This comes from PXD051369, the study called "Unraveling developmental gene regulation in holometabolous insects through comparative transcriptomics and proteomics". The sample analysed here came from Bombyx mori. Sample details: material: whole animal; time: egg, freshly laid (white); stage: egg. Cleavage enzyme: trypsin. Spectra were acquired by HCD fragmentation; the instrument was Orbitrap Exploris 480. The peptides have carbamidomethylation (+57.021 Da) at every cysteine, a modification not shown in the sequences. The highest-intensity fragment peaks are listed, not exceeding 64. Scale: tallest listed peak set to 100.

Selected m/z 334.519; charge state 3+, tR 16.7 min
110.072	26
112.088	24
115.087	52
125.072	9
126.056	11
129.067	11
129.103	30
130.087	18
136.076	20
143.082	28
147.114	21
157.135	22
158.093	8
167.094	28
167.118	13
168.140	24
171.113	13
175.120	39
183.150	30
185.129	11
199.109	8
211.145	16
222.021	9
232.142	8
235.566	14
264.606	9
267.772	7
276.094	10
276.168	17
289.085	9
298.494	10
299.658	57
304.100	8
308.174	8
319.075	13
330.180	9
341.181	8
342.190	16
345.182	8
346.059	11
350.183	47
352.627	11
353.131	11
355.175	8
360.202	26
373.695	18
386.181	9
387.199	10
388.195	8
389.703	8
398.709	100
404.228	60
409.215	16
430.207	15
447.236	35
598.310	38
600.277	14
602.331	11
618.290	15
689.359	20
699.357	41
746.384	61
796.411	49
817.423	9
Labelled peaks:
- 147.114: y1
- 602.331: y5
- 689.359: y6
- 345.182: y6(2+)
- 746.384: y7
- 373.695: y7(2+)
- 817.423: y8
- 409.215: y8(2+)
- 185.129: b2
- 129.103: y1-H2O
- 130.087: y1-NH3
- 341.181: y3-H2O
- 167.118: b2-H2O
- 157.135: a2
- 112.088: imm R-NH3
Proposed peptides:
1. IAAGSSRPDK (confidence 0.99)
PTMs: none
Calculated mass: 1000.5302 Da
Cleavages seen: 5 of 9
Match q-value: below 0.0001
From protein: Trifunctional enzyme subunit alpha, mitochondrial (692820, Q2F686)
Protein's organism: Bombyx mori